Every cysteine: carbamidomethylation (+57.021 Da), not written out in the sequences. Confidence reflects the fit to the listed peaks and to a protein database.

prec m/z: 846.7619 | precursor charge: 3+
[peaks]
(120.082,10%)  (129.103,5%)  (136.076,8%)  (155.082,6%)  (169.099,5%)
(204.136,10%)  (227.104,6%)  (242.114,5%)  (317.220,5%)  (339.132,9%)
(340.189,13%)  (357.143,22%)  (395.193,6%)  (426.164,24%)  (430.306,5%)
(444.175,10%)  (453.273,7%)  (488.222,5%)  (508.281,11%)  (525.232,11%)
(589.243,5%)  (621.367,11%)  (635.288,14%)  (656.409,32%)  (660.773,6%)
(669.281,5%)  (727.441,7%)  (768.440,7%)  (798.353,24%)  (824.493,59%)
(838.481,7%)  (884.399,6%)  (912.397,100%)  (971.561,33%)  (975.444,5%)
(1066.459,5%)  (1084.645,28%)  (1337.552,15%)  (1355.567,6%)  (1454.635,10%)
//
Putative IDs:
  M[Oxidation]S[Dehydrated]IASFYNPGSDSVIFPAPELIGK (prob. 0.40)
  M[Oxidation]SIAS[Dehydrated]FYNPGSDSVIFPAPELIGK (prob. 0.40)
The fragments leave the site open.
What each peak is for the leading candidate:
  120.082 F immonium
  129.103 y1-H2O
  136.076 Y immonium
  155.082 PG internal
  169.099 PA internal
  204.136 y2
  227.104 PE internal
  242.114 PGS internal
  317.220 y3
  340.189 PEL internal
  357.143 PGSD internal
  395.193 PAPE internal
  430.306 y4
  444.175 PGSDS internal
  453.273 PELI internal
  488.222 b5
  508.281 PAPEL internal
  621.367 PAPELI internal
  635.288 b6
  656.409 y6
  727.441 y7
  798.353 b7
  824.493 y8
  884.399 a8
  912.397 b8
  971.561 y9
  1084.645 y10
  1337.552 b13-H2O
  1355.567 b13
  1454.635 b14

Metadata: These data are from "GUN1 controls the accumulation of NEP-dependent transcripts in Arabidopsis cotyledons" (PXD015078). In terms of species, the sample is from Arabidopsis thaliana. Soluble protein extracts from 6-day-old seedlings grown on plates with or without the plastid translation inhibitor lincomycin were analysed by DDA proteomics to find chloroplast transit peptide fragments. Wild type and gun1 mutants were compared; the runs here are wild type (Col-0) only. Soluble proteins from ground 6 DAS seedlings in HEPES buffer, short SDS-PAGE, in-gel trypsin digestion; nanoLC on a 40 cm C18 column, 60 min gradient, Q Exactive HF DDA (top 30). Experimental condition: strain: Col-0; genotype: wild type; material: seedlings (cotyledons); treatment: lincomycin; time: 6 days after sowing; extract: soluble protein fraction. The enzyme used for digestion was trypsin.